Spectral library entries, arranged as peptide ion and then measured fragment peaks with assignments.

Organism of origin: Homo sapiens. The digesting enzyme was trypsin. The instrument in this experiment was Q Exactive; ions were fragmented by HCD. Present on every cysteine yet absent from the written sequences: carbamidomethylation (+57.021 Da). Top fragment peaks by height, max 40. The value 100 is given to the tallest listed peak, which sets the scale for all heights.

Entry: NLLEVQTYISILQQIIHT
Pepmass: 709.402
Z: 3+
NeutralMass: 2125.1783
mass_to_charge: [136.08,155.12,173.13,183.11,200.14,201.12,228.13,239.11,242.15,243.13,251.15,257.12,341.22,352.20,353.18,370.21,440.22,470.26,472.25,483.29,553.30,569.33,593.34,594.33,611.35,620.36,683.41,716.35,721.41,722.38,739.41,780.43,798.44,835.47,852.50,944.49,961.50,965.58,1052.61,1165.69]
abundance: [71,14,21,25,100,17,62,33,23,19,12,73,44,23,11,55,10,31,10,46,10,16,10,16,26,10,10,12,19,35,35,16,23,10,60,12,12,15,45,20]
ann: ["immonium Y",null,"int. IS-CO","int. IS-H2O","a(2)","int. IS","b(2)","y(2)-H2O","y(4)²⁺","int. LE","int. IH","y(2)","b(3)","y(3)-H2O",null,"y(3)",null,"b(4)",null,"y(4)",null,"b(5)","y(5)-H2O","y(5)-NH3","y(5)",null,null,null,"y(6)-H2O","y(6)-NH3","y(6)","b(7)-H2O","b(7)","y(7)-NH3","y(7)",null,"b(8)","y(8)","y(9)","y(10)"]
Match confidence: high

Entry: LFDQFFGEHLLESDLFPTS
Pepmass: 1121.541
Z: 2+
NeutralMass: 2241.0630
mass_to_charge: [171.11,189.09,199.11,207.10,217.14,233.17,244.09,245.13,261.16,268.13,286.14,304.15,346.18,376.19,391.16,451.22,679.34,881.40,955.48,1028.46,1093.51,1141.55,1206.60,1234.59,1288.61,1347.67,1476.72,1546.74,1563.76,1564.75,1678.78,1679.78,1774.85,1791.86,1792.86,1910.94,1911.94,1921.91,1938.94,1939.93]
abundance: [24,6,46,19,5,12,4,6,8,10,12,100,4,5,6,20,4,4,4,4,4,4,4,15,4,12,11,4,5,5,15,17,4,12,16,7,9,3,15,21]
ann: ["int. PT-CO","y(2)-H2O","int. PT","y(2)","int. FP-CO","a(2)","int. DQ","int. FP","b(2)",null,"y(3)-H2O","y(3)","int. FPT","b(3)","int. FDQ","y(4)",null,null,null,null,null,null,"a(10)","b(10)",null,"b(11)","b(12)",null,"b(13)","b(13)+i","b(14)","b(14)+i","b(15)-NH3","b(15)","b(15)+i","a(16)","a(16)+i","b(16)-NH3","b(16)",null]
Match confidence: high